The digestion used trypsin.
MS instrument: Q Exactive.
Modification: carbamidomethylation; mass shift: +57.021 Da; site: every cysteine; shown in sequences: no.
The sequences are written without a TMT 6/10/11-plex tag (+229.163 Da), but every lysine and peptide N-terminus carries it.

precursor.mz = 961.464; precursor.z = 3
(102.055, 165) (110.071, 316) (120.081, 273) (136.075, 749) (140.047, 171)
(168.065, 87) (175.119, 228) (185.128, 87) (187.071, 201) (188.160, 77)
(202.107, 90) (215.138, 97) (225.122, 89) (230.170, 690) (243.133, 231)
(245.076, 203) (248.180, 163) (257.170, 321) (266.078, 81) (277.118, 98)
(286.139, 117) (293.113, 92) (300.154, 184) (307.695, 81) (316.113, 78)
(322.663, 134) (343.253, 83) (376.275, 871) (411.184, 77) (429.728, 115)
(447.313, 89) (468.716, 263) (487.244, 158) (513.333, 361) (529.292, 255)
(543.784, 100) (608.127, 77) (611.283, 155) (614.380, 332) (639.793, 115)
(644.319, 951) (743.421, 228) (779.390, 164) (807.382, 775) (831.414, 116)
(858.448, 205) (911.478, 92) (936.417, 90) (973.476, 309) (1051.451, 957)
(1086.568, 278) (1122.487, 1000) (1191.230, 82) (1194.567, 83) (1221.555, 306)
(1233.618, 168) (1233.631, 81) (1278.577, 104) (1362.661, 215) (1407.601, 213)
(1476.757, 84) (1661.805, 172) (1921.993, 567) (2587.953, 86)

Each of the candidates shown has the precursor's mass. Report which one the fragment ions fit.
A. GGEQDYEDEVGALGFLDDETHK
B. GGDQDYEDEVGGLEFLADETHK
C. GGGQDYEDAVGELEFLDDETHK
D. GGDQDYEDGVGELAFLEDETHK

GGGQDYEDAVGELEFLDDETHK, labeled C.

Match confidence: 0.99
Assignments: imm. E (102.055) | imm. H (110.071) | imm. F (120.081) | imm. Y (136.075) | DA internal (187.071) | EL-CO internal (215.138) | EL-H2O internal (225.122) | cleaved tag (230.170) | EL internal (243.133) | ED internal (245.076) | y2^2+ (257.170) | EF internal (277.118) | DAV internal (286.139) | YE internal (293.113) | GEL internal (300.154) | y3^2+ (307.695) | EDA internal (316.113) | y1 (376.275) | y5^2+ (429.728) | y6^2+ (487.244) | y2 (513.333) | b4 (529.292) | y7^2+ (543.784) | y3 (614.380) | b5 (644.319) | y4 (743.421) | a6 (779.390) | b6 (807.382) | y12^2+ (831.414) | y5 (858.448) | b7 (936.417) | y6 (973.476) | b8 (1051.451) | y7 (1086.568) | b9 (1122.487) | b10 (1221.555) | y8 (1233.631) | b11 (1278.577) | y9 (1362.661) | y12 (1661.805)